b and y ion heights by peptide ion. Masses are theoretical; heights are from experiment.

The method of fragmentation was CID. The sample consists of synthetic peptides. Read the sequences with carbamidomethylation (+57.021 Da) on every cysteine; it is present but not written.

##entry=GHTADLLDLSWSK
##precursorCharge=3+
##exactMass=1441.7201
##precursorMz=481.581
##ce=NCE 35
[147.113,1][y1] [195.088,3][b2] [234.145,5][y2] [296.135,2][b3] [298.145,5][b6 2+]
[310.674,12][y5 2+] [354.687,99][b7 2+] [367.172,2][b4] [368.187,33][y6 2+] [412.201,45][b8 2+]
[420.224,19][y3] [424.729,12][y7 2+] [468.743,39][b9 2+] [507.256,61][y4] [512.259,18][b10 2+]
[595.283,50][b6] [605.299,5][b11 2+] [620.340,29][y5] [648.815,10][b12 2+] [708.367,19][b7]
[735.367,100][y6] [823.394,19][b8] [848.451,2][y7]

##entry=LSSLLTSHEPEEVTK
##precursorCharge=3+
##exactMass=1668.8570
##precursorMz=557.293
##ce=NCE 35
[201.123,6][b2] [401.239,2][b4] [484.756,65][b9 2+] [514.324,3][b5] [528.254,5][y9 2+]
[578.778,21][y10 2+] [635.320,32][y11 2+] [691.862,9][y12 2+] [702.403,4][b7] [735.378,100][y13 2+]
[778.894,34][y14 2+]

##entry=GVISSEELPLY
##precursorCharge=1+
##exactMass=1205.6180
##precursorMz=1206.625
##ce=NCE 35
[392.218,4][y3] [505.302,5][y4] [573.288,2][b6] [702.330,29][b7] [815.415,100][b8]
[850.419,1][y7] [912.467,11][b9] [937.451,2][y8] [1025.551,37][b10]

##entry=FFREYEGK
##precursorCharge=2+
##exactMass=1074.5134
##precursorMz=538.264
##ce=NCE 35
[204.134,33][y2] [295.144,1][b2] [333.177,2][y3] [391.196,1][y6 2+] [451.245,5][b3]
[465.211,5][b7 2+] [496.240,8][y4] [580.288,10][b4] [625.283,3][y5] [743.351,11][b5]
[781.384,6][y6] [872.394,100][b6] [928.452,2][y7] [929.415,25][b7]

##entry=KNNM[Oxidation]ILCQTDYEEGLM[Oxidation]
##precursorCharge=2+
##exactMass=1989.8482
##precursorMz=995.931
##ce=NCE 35
[336.159,11][y3] [465.201,17][y4] [504.223,4][b4] [594.244,17][y5] [617.308,28][b5]
[617.781,9][b10 2+] [699.313,2][b11 2+] [730.392,81][b6] [757.307,20][y6] [763.834,3][b12 2+]
[828.356,4][b13 2+] [856.866,34][b14 2+] [872.334,19][y7] [890.422,49][b7] [913.408,100][b15 2+]
[973.382,33][y8] [1018.481,27][b8] [1101.440,24][y9] [1119.529,28][b9] [1234.555,32][b10]
[1261.471,61][y10] [1374.555,36][y11] [1397.619,33][b11] [1487.639,6][y12] [1526.661,40][b12]
[1634.675,2][y13] [1655.704,39][b13] [1712.725,10][b14] [1748.718,3][y14] [1825.810,8][b15]

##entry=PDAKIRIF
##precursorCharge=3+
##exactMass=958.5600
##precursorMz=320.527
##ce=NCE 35
[166.086,22][y1] [206.613,10][b4 2+] [213.087,50][b2] [263.155,7][b5 2+] [274.681,24][y4 2+]
[279.170,6][y2] [284.124,10][b3] [338.729,14][y5 2+] [341.206,24][b6 2+] [374.247,100][y6 2+]
[397.748,28][b7 2+] [412.219,9][b4] [431.761,78][y7 2+] [435.271,27][y3] [548.355,24][y4]

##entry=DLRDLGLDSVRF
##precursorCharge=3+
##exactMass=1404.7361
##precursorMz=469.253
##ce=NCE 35
[166.086,5][y1] [211.132,3][y3 2+] [229.118,12][b2] [254.648,3][y4 2+] [307.169,2][b5 2+]
[312.161,25][y5 2+] [322.187,22][y2] [335.680,11][b6 2+] [368.703,25][y6 2+] [385.219,5][b3]
[392.222,71][b7 2+] [397.214,15][y7 2+] [421.256,28][y3] [449.735,94][b8 2+] [453.756,19][y8 2+]
[493.251,17][b9 2+] [500.246,3][b4] [508.288,49][y4] [511.269,2][y9 2+] [542.785,6][b10 2+]
[589.320,16][y10 2+] [613.330,16][b5] [620.836,23][b11 2+] [623.315,100][y5] [645.862,3][y11 2+]
[670.352,52][b6] [736.399,5][y6] [783.436,23][b7] [793.420,3][y7] [898.463,2][b8]